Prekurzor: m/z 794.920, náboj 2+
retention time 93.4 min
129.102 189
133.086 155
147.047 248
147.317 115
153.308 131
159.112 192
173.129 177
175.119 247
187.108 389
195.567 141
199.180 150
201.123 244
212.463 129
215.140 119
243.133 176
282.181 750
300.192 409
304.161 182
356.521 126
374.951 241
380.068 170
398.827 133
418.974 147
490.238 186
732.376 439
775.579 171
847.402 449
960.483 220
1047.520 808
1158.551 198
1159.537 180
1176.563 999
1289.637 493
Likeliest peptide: VSILESLDK(+114.04)WER
Probability: 99%
Close rivals: none in contention
Modified residues: a diglycine remnant of ubiquitin on K9 | Formula: C70H113N19O23 | Calculated mass: 1587.8257 Da | Intensity explained: 75% | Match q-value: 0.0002 | Residues the ladder does not order: V1-S2
Ions assigned: 1176.563 [y8], 1047.520 [y7], 282.181 [b3-H2O], 1289.637 [y9], 847.402 [y5], 732.376 [y4], 300.192 [b3], 187.108 [b2], 175.119 [y1], 201.123 [internal SI], 960.483 [y6], 1158.551 [y8-H2O], 159.112 [a2], 490.238 [y3], 304.161 [y2], 1159.537 [y8-NH3], 173.129 [internal SI-CO], 243.133 [internal LE], 215.140 [internal LE-CO]

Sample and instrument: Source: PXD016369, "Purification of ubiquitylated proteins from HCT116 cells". Sample: Homo sapiens. Sample details: strain: HCT116; material: cells; health: colon carcinoma; treatment: untreated; dose: 0 M; time: 0 min; extract: di-Gly peptide enrichment of TUBE-captured ubiquitylated proteins. Digestion: trypsin. Data acquired on Q Exactive.